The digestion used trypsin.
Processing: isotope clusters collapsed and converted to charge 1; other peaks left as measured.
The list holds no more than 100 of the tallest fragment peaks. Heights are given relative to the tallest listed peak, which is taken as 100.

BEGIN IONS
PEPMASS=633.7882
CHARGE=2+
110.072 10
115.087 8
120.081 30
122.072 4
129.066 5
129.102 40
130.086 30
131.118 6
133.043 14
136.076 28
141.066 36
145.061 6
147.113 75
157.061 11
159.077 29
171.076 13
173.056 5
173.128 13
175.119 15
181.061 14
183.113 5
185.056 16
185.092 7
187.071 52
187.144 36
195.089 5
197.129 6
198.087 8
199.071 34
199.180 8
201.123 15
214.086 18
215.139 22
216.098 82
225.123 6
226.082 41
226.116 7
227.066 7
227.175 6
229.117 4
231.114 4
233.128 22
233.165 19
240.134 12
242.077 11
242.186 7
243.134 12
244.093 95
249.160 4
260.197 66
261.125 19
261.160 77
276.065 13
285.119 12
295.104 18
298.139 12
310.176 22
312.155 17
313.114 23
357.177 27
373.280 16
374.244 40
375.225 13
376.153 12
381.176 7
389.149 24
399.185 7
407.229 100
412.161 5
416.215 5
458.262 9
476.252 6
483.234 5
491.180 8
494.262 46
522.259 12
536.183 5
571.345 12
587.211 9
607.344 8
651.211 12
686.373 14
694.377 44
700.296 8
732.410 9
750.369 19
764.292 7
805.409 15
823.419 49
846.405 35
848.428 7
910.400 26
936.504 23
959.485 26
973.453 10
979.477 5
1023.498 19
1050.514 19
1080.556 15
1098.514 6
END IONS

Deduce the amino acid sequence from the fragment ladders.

From precursor m/z 633.7882 and charge 2+, the neutral mass comes to 1265.562 Da.

Reading the y ions from the C-terminus, with water plus a proton (19.018) as the start:
y1 147.113: +128.095 = K
y2 260.197: +113.084 = L/I
y3 375.225: +115.028 = D
y4 522.259: +147.034 = M(+15.99)
y6 750.369: +228.110 = a gap that could be D + L/I, or E + V, or M + P
y7 910.400: +160.031 = C(+57.02)
MH+ exceeds the last y ion by 356.17, corresponding to a gap of unknown composition

b ions in order from the N-terminus, measured from a proton (1.007):
b2 244.093: +243.086 = a gap that could be D + Q, or E + N, or G + W
b3 357.177: +113.084 = L/I

Putting the steps together: {243.086}LC(+57.02){228.110}M(+15.99)DLK. This is not a full sequence. L = Leu or Ile.

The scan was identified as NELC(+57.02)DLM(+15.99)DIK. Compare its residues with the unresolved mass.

243.086: NE, 243.086 by calculation
228.110: DL, 228.111 by calculation
Whole peptide: calculated 1265.563 Da, measured 1265.562.

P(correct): 0.99
Assignments: 244.09 b(2)+, 216.10 a(2)+, 147.11 y(1)+, 260.20 y(2)+, 226.08 b(2)-H2O+, 129.10 y(1)-H2O+, 846.41 y(7)-CH4SO+, 130.09 y(1)-NH3+, 357.18 b(3)+, 910.40 y(7)+, 959.49 y(8)-CH4SO+, 389.15 internal LC(+57.02)D, 750.37 y(6)+, 686.37 y(6)-CH4SO+, 133.04 C(cam) immonium, 375.23 y(3)+, 571.35 y(5)-CH4SO+, 376.15 internal DLM(+15.99), 522.26 y(4)+, 458.26 y(4)-CH4SO+, 491.18 internal DLM(+15.99)D, 242.19 y(2)-H2O+, 227.07 b(2)-NH3+, 536.18 internal C(+57.02)DLM(+15.99)